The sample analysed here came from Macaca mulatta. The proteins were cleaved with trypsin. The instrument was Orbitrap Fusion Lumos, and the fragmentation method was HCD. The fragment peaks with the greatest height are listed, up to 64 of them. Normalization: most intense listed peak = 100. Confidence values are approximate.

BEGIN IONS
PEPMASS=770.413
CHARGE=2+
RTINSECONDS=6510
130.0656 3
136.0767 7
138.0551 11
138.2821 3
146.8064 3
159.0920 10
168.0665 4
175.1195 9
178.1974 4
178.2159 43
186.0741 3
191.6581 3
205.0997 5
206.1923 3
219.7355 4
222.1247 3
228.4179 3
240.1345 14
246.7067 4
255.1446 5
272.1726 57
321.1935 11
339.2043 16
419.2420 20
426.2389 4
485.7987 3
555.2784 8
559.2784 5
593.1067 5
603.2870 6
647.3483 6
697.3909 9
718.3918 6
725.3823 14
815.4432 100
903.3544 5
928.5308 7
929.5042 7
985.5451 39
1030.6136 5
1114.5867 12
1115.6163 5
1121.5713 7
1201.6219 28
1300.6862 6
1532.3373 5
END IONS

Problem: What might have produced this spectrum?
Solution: (-17.03)-QKVSEGLPALDFPR
Match confidence: high
Next best: none found

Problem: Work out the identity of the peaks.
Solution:
175.1195,y1+
222.1247,b2-H2O+
240.1345,b2+
255.1446,y2-NH3+
272.1726,y2+
321.1935,b3-H2O+
339.2043,b3+
419.2420,y3+
426.2389,b4+
555.2784,b5+
647.3483,y5+
697.3909,a7+
718.3918,y6+
725.3823,b7+
815.4432,y7+
928.5308,y8+
985.5451,y9+
1114.5867,y10+
1121.5713,b11+
1201.6219,y11+
1300.6862,y12+

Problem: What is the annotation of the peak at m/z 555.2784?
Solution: The peak at m/z 555.2784 is b5+: the first 5 residues (QKVSE), charge 1+.

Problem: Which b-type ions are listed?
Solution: b2, b3, b4, b5, b7 and b11.

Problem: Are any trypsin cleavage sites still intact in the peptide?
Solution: 1, namely after K2.

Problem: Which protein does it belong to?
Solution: Complement component C9 (C9, F7GRY2), residues 546 to 559.